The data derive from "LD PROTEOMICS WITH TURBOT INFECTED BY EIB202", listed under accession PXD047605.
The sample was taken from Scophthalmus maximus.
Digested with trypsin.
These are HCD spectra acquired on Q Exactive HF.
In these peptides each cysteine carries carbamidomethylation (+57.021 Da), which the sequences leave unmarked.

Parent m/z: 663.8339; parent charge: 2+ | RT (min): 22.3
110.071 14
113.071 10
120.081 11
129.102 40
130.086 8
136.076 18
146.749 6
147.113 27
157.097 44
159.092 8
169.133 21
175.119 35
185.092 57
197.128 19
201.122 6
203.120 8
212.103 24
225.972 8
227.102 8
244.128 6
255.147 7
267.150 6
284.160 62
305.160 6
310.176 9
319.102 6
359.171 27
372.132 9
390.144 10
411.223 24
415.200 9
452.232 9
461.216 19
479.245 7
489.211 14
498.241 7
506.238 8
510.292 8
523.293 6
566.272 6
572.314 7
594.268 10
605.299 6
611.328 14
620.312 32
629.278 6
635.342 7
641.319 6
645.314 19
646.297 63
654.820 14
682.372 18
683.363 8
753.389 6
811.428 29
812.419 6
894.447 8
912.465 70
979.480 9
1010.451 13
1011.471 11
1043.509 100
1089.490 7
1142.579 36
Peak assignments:
129.102  y1-H2O
130.086  y1-NH3
136.076  imm Y
147.113  y1
157.097  a2
169.133  int(PV-CO)
185.092  b2
197.128  int(PV)
201.122  int(TV)
284.160  b3
310.176  y2
411.223  y3
415.200  b4
498.241  b5-H2O
510.292  y4
620.312  y11²⁺
682.372  y6
894.447  y8-H2O
912.465  y8
1043.509  y9
1142.579  y10
First choice: SPVMTEATVTYK (99%)
Mods: none | Elemental formula: C58H95N13O20S | Monoisotopic mass: 1325.6537 Da | Mass error: -0.3 ppm | Intensity explained: 55% | Cleavages seen: 9 of 11 | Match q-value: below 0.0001 | Residues the ladder does not order: T5-E6, A7-T8